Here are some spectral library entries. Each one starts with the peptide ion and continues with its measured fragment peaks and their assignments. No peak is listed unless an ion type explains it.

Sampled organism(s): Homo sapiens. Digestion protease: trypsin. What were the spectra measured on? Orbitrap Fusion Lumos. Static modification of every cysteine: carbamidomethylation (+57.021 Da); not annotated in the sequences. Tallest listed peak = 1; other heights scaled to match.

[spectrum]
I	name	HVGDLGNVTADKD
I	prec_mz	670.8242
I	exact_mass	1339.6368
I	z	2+
mz,I(rel),Annotation
209.139,0.985,a(2)
237.134,1.000,b(2)
244.128,0.286,y(2)-H2O
262.137,0.245,y(2)
377.167,0.225,y(3)
409.184,0.185,b(4)
448.203,0.173,y(4)
549.251,0.392,y(5)
693.332,0.262,b(7)
792.399,0.382,b(8)
893.443,0.251,b(9)
964.477,0.206,b(10)
1079.503,0.386,b(11)
1104.512,0.903,y(11)
How sure: very high, 99%

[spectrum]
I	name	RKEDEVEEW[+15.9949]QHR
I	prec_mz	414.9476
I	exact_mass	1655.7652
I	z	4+
mz,I(rel),Annotation
175.119,1.000,y(1)
201.122,0.241,int(EV-CO)
212.108,0.201,y(3)-NH3++
229.117,0.220,int(EV)
265.139,0.232,b(4)++
312.178,0.979,y(2)
423.211,0.399,y(3)-NH3
440.237,0.876,y(3)
441.696,0.246,y(6)-H2O++
529.272,0.543,b(4)
642.319,0.383,y(4)
658.322,0.456,b(5)
771.358,0.337,y(5)
886.415,0.235,b(7)
900.400,0.235,y(6)
How sure: high, 90%

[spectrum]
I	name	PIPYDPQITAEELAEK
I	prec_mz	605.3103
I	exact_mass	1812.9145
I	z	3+
mz,I(rel),Annotation
147.112,0.270,y(1)
183.149,0.464,a(2)
211.144,0.173,b(2)
329.183,0.174,y(3)-H2O
347.193,0.220,y(3)
376.150,1.000,int(PYD)
442.265,0.228,y(4)-H2O
460.279,0.190,y(4)
586.288,0.567,b(5)
589.320,0.138,y(5)
714.343,0.198,int(PYDPQI)
718.358,0.252,y(6)
789.396,0.564,y(7)
811.399,0.535,b(7)
890.444,0.884,y(8)
1003.527,0.301,y(9)
How sure: very high, 99%